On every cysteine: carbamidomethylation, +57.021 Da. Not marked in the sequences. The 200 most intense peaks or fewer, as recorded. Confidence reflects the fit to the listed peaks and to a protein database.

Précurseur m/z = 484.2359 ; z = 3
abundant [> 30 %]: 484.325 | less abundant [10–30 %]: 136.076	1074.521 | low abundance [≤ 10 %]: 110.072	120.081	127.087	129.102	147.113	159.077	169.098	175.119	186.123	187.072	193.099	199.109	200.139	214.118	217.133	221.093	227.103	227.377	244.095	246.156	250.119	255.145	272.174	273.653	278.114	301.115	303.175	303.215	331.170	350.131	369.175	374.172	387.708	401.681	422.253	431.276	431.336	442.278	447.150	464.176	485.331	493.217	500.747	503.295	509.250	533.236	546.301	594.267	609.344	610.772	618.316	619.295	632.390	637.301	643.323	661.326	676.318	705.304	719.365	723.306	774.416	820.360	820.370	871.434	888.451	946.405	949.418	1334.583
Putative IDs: {"VNYGENIDDQRK": 0.99}
Modifications: none
Calculated mass: 1449.6848 Da
Precursor error: +0.7 ppm
Bond coverage: 11 of 11
Protein's organism: Homo sapiens
Measured neutral mass: 1449.686 Da
Peak identities: 129.102 (y1-H2O), 136.076 (imm. Y), 147.113 (y1), 159.077 (int(GE-CO)), 186.123 (a2), 187.072 (int(GE)), 193.099 (int(YG-CO)), 214.118 (b2), 221.093 (int(YG)), 244.095 (int(EN)), 250.119 (int(NY-CO)), 273.653 (y4²⁺), 278.114 (int(NY)), 301.115 (int(GEN)), 303.215 (y2), 331.170 (y5²⁺), 387.708 (y6²⁺), 431.276 (y3), 464.176 (int(NYGE)), 500.747 (y8-NH3²⁺), 509.250 (y8²⁺), 546.301 (y4), 610.772 (y10-NH3²⁺), 619.295 (y10²⁺), 643.323 (y5-H2O), 661.326 (y5), 676.318 (y11²⁺), 774.416 (y6), 871.434 (y7-NH3), 888.451 (y7), 1074.521 (y9), 1334.583 (y11-NH3)

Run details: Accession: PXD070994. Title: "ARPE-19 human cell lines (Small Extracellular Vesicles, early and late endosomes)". Organism(s): Homo sapiens. Sample details: strain: ARPE-19; material: late endosomes; genotype: wild type. The peptides result from digestion with trypsin. MS used: Q Exactive HF.